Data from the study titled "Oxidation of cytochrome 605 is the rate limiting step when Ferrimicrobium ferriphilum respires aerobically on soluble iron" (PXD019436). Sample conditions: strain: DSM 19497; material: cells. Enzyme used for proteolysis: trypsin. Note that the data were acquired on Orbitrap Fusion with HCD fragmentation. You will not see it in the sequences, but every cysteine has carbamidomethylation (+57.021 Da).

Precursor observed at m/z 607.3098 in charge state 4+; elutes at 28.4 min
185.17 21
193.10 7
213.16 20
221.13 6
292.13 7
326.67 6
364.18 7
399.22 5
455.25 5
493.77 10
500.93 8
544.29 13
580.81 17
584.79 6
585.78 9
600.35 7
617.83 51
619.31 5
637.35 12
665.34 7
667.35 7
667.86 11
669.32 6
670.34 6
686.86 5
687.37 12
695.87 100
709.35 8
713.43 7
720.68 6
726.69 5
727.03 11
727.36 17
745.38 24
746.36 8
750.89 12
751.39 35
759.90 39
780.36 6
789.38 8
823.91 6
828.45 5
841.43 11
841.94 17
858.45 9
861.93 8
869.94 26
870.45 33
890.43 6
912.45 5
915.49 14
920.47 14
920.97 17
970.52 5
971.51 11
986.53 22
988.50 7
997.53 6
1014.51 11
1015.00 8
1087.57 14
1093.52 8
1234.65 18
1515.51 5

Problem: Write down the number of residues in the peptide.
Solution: The peptide is 23 residues long.

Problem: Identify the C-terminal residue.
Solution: Lysine [K].

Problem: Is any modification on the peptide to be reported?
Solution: Yes. Reportable: deamidation on Q4.

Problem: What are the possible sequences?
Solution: VLGQ[+0.9840]STTGYQGVFTASDLSTHKK
Match probability: 95%

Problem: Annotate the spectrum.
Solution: {"a2": 185.17, "b2": 213.16, "int YQ": 292.13, "b4": 399.22, "y9(2+)": 493.77, "y10(2+)": 544.29, "y5": 600.35, "y11(2+)": 617.83, "y12(2+)": 667.35, "b7-H2O": 670.34, "y13-H2O(2+)": 686.86, "y13-NH3(2+)": 687.37, "y13(2+)": 695.87, "y6": 713.43, "b8-H2O": 727.36, "b8": 745.38, "y14-H2O(2+)": 750.89, "y14-NH3(2+)": 751.39, "y14(2+)": 759.90, "y7": 828.45, "y15(2+)": 841.43, "y16(2+)": 869.94, "y16(2+) iso1": 870.45, "b9-H2O": 890.43, "y8": 915.49, "y17(2+)": 920.47, "y17(2+) iso1": 920.97, "y9": 986.53, "y19(2+)": 1014.51, "y10": 1087.57, "b11": 1093.52, "y11": 1234.65}

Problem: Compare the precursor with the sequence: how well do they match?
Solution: Theoretical m/z = 607.3104, thus error = -1.0 ppm.

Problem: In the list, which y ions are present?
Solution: y5, y6, y7, y8, y9, y10, y11, y12, y13, y14, y15, y16, y17 and y19.

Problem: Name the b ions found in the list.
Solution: b2, b4, b8 and b11.

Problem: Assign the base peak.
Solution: The ion y13(2+) gives the peak at m/z 695.87; it corresponds to the last 13 residues (GVFTASDLSTHKK), charge 2+.